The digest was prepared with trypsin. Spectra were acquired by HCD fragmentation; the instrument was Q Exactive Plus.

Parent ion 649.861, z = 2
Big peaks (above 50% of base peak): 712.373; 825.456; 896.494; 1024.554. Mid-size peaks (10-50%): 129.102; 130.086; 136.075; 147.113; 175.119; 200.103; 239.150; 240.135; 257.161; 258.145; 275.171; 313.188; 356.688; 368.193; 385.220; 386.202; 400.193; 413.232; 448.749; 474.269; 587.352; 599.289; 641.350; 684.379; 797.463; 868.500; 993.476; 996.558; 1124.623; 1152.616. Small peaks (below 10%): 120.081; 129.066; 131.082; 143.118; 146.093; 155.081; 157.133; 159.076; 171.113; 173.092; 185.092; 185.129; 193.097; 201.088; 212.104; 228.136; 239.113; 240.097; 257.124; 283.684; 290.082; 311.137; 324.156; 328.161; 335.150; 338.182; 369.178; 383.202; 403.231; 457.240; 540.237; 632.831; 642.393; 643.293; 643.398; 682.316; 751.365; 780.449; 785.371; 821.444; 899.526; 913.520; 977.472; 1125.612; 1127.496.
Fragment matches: y1 +K = 147.113, y2 +Q = 275.171, y3 +Q = 403.231, y4 +A = 474.269, y5 +L = 587.352, y9 = 899.526, b3 +[+57.0215]-RAD = 400.193, b6 +AGA = 599.289, b7 +I = 712.373, b7(2+) = 356.688, b8 +L = 825.456, b8(2+) = 413.232, b9 +A = 896.494, b9(2+) = 448.749, b10 +Q = 1024.554, b11 +Q = 1152.616, y1-18 = 129.102, y1-17 = 130.086, y2-18 = 257.161, y2-17 = 258.145, y3-18 = 385.220, y3-17 = 386.202, y4-17 = 457.240, a7 = 684.379, a8 = 797.463, a9 = 868.500, a10 = 996.558, a11 = 1124.623, precursor-17(2+) = 641.350, int. AG = 129.066, int. AI-28 = 157.133, int. AI = 185.129, int. AQ = 200.103, int. QQ = 257.124, int. LAQ = 313.188, int. AQQ = 328.161
Best match: [+57.0215]-RADAGAILAQQK
Match confidence: uncertain, 40%
Other candidates: RAD[+57.0215]AGAILAQQK (outside chance, 25%)
The doubt is over which residue is modified.
Neutral mass: 1297.707 Da